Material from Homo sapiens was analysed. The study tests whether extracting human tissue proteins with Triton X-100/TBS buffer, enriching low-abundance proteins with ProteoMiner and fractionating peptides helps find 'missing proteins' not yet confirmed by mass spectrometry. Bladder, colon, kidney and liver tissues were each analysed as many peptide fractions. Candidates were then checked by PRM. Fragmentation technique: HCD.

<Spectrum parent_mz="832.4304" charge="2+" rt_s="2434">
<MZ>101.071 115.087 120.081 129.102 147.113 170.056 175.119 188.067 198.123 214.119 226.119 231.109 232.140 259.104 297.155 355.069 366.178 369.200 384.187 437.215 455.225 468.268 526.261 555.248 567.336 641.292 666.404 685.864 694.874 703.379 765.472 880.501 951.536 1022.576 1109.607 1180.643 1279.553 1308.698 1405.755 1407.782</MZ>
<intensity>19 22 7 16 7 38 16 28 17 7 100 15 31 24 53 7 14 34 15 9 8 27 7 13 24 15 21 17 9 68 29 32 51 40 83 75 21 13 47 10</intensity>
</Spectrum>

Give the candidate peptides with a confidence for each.
1) (+43.01)-SGAPQASAADVVVVHGR [0.99]

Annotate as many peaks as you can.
{"101.07": "imm Q", "170.06": "b2-H2O", "175.12": "y1", "188.07": "b2", "198.12": "internal-PQ-CO", "226.12": "internal-PQ", "231.11": "a3", "232.14": "y2", "259.10": "b3", "297.16": "internal-APQ", "369.20": "y3", "384.19": "internal-PQAS", "455.23": "internal-PQASA", "468.27": "y4", "526.26": "internal-PQASAA", "555.25": "b6", "567.34": "y5", "666.40": "y6", "694.87": "y14-NH3^2", "703.38": "y14^2", "765.47": "y7", "880.50": "y8", "951.54": "y9", "1022.58": "y10", "1109.61": "y11", "1180.64": "y12", "1308.70": "y13", "1405.76": "y14"}

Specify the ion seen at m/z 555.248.
mz=555.248; ion=b6; description=the first 6 residues (SGAPQA), charge 1+

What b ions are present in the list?
b2, b3 and b6.

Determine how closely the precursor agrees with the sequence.
The theoretical value, m/z 832.4292, yields a relative error of +1.5 ppm.

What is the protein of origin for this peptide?
3-ketoacyl-CoA thiolase, peroxisomal (ACAA1, P09110), residues 28 to 44.